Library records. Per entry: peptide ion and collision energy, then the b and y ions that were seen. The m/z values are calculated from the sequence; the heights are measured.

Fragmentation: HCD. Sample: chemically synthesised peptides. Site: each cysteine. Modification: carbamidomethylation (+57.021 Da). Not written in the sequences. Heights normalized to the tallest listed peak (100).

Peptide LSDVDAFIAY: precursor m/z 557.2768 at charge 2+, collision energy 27
m/z 182.0812 intensité 100 <y1>
m/z 253.1183 intensité 50 <y2>
m/z 748.3512 intensité 42 <b7>
m/z 861.4352 intensité 14 <b8>
m/z 601.2828 intensité 12 <b6>
m/z 201.1234 intensité 9 <b2>
m/z 530.2457 intensité 4 <b5>

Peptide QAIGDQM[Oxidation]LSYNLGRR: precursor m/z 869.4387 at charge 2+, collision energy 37
m/z 175.1190 intensité 100 <y1>
m/z 200.1030 intensité 70 <b2>
m/z 627.3246 intensité 39 <y10++>
m/z 313.1870 intensité 38 <b3>
m/z 805.4094 intensité 17 <y14++>
m/z 865.4639 intensité 11 <y7>
m/z 485.2354 intensité 8 <b5>
m/z 778.4318 intensité 7 <y6>
m/z 978.5479 intensité 7 <y8>
m/z 489.7776 intensité 7 <y8++>
m/z 433.2356 intensité 6 <y7++>
m/z 873.4135 intensité 5 <b8>
m/z 615.3685 intensité 5 <y5>

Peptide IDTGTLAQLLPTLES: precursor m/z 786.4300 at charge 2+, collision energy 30
m/z 546.2770 intensité 100 <y5>
m/z 913.4989 intensité 40 <b9>
m/z 800.4149 intensité 26 <b8>
m/z 659.3610 intensité 25 <y6>
m/z 1026.5830 intensité 23 <b10>
m/z 235.0925 intensité 12 <y2>
m/z 601.3192 intensité 12 <b6>
m/z 330.1660 intensité 10 <b3>
m/z 672.3563 intensité 10 <b7>
m/z 348.1765 intensité 10 <y3>
m/z 488.2351 intensité 10 <b5>
m/z 229.1183 intensité 8 <b2>
m/z 106.0499 intensité 5 <y1>
m/z 772.4451 intensité 4 <y7>
m/z 1224.6835 intensité 3 <b12>
m/z 449.2242 intensité 3 <y4>
m/z 900.5037 intensité 2 <y8>
m/z 387.1874 intensité 1 <b4>

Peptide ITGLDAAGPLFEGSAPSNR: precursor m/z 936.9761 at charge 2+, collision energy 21
m/z 1231.6066 intensité 100 <y12>
m/z 1174.5851 intensité 71 <y11>
m/z 473.2467 intensité 66 <y4>
m/z 642.3457 intensité 43 <b7>
m/z 1302.6437 intensité 41 <y13>
m/z 688.3373 intensité 31 <y7>
m/z 699.3672 intensité 27 <b8>
m/z 829.9103 intensité 27 <y17++>
m/z 964.4483 intensité 23 <y9>
m/z 817.3799 intensité 23 <y8>
m/z 1488.7078 intensité 22 <y15>
m/z 1400.7056 intensité 21 <b15>
m/z 1373.6808 intensité 19 <y14>
m/z 544.2838 intensité 17 <y5>
m/z 571.3086 intensité 17 <b6>
m/z 880.4341 intensité 14 <y18++>
m/z 1185.6150 intensité 14 <b12>
m/z 1056.5724 intensité 14 <b11>
m/z 500.2715 intensité 11 <b5>
m/z 909.5040 intensité 11 <b10>
m/z 175.1190 intensité 9 <y1>
m/z 272.1605 intensité 7 <b3>
m/z 1329.6685 intensité 7 <b14>
m/z 215.1390 intensité 6 <b2>
m/z 616.3069 intensité 6 <y12++>
m/z 385.2445 intensité 6 <b4>
m/z 744.8575 intensité 6 <y15++>
m/z 1658.8132 intensité 5 <y17>
m/z 1698.8334 intensité 4 <b18>

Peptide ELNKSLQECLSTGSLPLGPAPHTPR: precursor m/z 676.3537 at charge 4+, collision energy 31
m/z 521.7933 intensité 100 <y10++>
m/z 1042.5792 intensité 31 <y10>
m/z 832.4424 intensité 28 <y8>
m/z 775.4210 intensité 23 <y7>
m/z 744.4019 intensité 22 <y15++>
m/z 416.7249 intensité 21 <y8++>
m/z 607.3311 intensité 21 <y5>
m/z 650.3621 intensité 18 <y13++>
m/z 272.1717 intensité 12 <y2>
m/z 700.8859 intensité 11 <y14++>
m/z 578.3353 intensité 10 <y11++>
m/z 945.5265 intensité 8 <y9>
m/z 942.4891 intensité 6 <b8>
m/z 373.2194 intensité 6 <y3>
m/z 813.4465 intensité 6 <b7>
m/z 304.1692 intensité 6 <y5++>
m/z 473.2669 intensité 6 <y9++>
m/z 243.1339 intensité 6 <b2>
m/z 243.1396 intensité 6 <b4++>
m/z 388.2141 intensité 5 <y7++>
m/z 175.1190 intensité 5 <y1>
m/z 348.1979 intensité 5 <y10+++>
m/z 1102.5198 intensité 5 <b9>
m/z 685.3879 intensité 4 <b6>
m/z 678.3682 intensité 4 <y6>
m/z 471.7482 intensité 3 <b8++>
m/z 800.9439 intensité 3 <y16++>
m/z 551.7635 intensité 3 <b9++>
m/z 485.2718 intensité 3 <b4>
m/z 621.8513 intensité 3 <y12++>
m/z 651.8215 intensité 2 <b11++>
m/z 572.3038 intensité 2 <b5>
m/z 1215.6038 intensité 2 <b10>
m/z 510.2783 intensité 2 <y4>
m/z 357.1768 intensité 2 <b3>
m/z 407.2269 intensité 1 <b7++>

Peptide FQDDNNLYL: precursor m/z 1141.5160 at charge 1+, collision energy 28
m/z 847.3581 intensité 100 <b7>
m/z 734.2740 intensité 48 <b6>
m/z 276.1343 intensité 33 <b2>
m/z 620.2311 intensité 26 <b5>
m/z 506.1881 intensité 23 <b4>
m/z 1010.4214 intensité 18 <b8>
m/z 295.1652 intensité 8 <y2>

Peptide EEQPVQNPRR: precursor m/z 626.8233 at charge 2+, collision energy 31
m/z 497.7807 intensité 100 <y8++>
m/z 562.3020 intensité 69 <y9++>
m/z 433.7514 intensité 50 <y7++>
m/z 175.1190 intensité 45 <y1>
m/z 866.4955 intensité 32 <y7>
m/z 1078.5276 intensité 29 <b9>
m/z 387.1510 intensité 12 <b3>
m/z 428.2728 intensité 10 <y3>
m/z 259.0925 intensité 9 <b2>
m/z 670.3743 intensité 3 <y5>
m/z 769.4427 intensité 3 <y6>
m/z 583.2722 intensité 3 <b5>
m/z 542.3157 intensité 2 <y4>

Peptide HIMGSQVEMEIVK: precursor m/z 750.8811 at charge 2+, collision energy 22
m/z 1250.6119 intensité 100 <y11>
m/z 251.1503 intensité 88 <b2>
m/z 1119.5714 intensité 15 <y10>
m/z 382.1907 intensité 13 <b3>
m/z 682.3516 intensité 10 <y12++>
m/z 628.2941 intensité 10 <b11++>
m/z 1142.4969 intensité 9 <b10>
m/z 1354.6494 intensité 9 <b12>
m/z 1255.5809 intensité 9 <b11>
m/z 1363.6960 intensité 8 <y12>
m/z 571.7521 intensité 7 <b10++>
m/z 147.1128 intensité 7 <y1>
m/z 246.1812 intensité 7 <y2>
m/z 748.3909 intensité 6 <y6>
m/z 882.4138 intensité 4 <b8>
m/z 677.8283 intensité 3 <b12++>
m/z 526.2442 intensité 3 <b5>
m/z 654.3028 intensité 2 <b6>

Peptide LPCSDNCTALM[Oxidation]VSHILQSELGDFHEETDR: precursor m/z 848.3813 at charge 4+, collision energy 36
m/z 649.2787 intensité 100 <y5>
m/z 175.1190 intensité 87 <y1>
m/z 1105.4545 intensité 84 <y9>
m/z 786.3376 intensité 70 <y6>
m/z 933.4061 intensité 65 <y7>
m/z 393.6725 intensité 65 <y6++>
m/z 1218.5386 intensité 40 <y10>
m/z 467.2067 intensité 39 <y7++>
m/z 520.2361 intensité 37 <y4>
m/z 211.1441 intensité 36 <b2>
m/z 838.3815 intensité 33 <y14++>
m/z 1434.6132 intensité 31 <y12>
m/z 1675.7559 intensité 29 <y14>
m/z 1019.3921 intensité 26 <b9>
m/z 609.7729 intensité 23 <y10++>
m/z 391.1936 intensité 23 <y3>
m/z 717.8102 intensité 21 <y12++>
m/z 371.1747 intensité 21 <b3>
m/z 1048.4330 intensité 18 <y8>
m/z 553.2309 intensité 15 <y9++>
m/z 1056.5033 intensité 10 <y18++>
m/z 1562.6718 intensité 9 <y13>
m/z 858.3811 intensité 9 <b15++>
m/z 1006.9691 intensité 9 <y17++>
m/z 894.9236 intensité 8 <y15++>
m/z 1347.5812 intensité 8 <y11>
m/z 524.7202 intensité 8 <y8++>
m/z 687.2767 intensité 8 <b6>
m/z 801.8391 intensité 7 <b14++>
m/z 963.4531 intensité 7 <y16++>
m/z 458.2068 intensité 7 <b4>
m/z 290.1459 intensité 6 <y2>
m/z 573.2337 intensité 5 <b5>

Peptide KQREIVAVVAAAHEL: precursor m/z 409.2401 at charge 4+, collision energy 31
m/z 462.7849 intensité 100 <b8++>
m/z 413.2507 intensité 90 <b7++>
m/z 611.3148 intensité 44 <y6>
m/z 540.2776 intensité 39 <y5>
m/z 825.4941 intensité 36 <b7>
m/z 398.2034 intensité 25 <y3>
m/z 469.2405 intensité 22 <y4>
m/z 132.1019 intensité 20 <y1>
m/z 924.5625 intensité 17 <b8>
m/z 377.7321 intensité 17 <b6++>
m/z 512.3191 intensité 14 <b9++>
m/z 754.4570 intensité 13 <b6>
m/z 306.1610 intensité 7 <y6++>
m/z 328.1979 intensité 7 <b5++>
m/z 655.3886 intensité 6 <b5>
m/z 270.6425 intensité 4 <y5++>
m/z 542.3045 intensité 4 <b4>

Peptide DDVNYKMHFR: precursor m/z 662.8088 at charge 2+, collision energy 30
m/z 547.7819 intensité 100 <y8++>
m/z 590.2867 intensité 99 <y4>
m/z 995.4880 intensité 89 <y7>
m/z 881.4451 intensité 88 <y6>
m/z 718.3817 intensité 85 <y5>
m/z 605.2953 intensité 57 <y9++>
m/z 498.2476 intensité 57 <y7++>
m/z 459.2463 intensité 50 <y3>
m/z 231.0612 intensité 38 <b2>
m/z 175.1190 intensité 34 <y1>
m/z 444.1725 intensité 32 <b4>
m/z 330.1296 intensité 32 <b3>
m/z 322.1874 intensité 26 <y2>
m/z 441.2262 intensité 21 <y6++>
m/z 607.2358 intensité 18 <b5>
m/z 866.3713 intensité 9 <b7>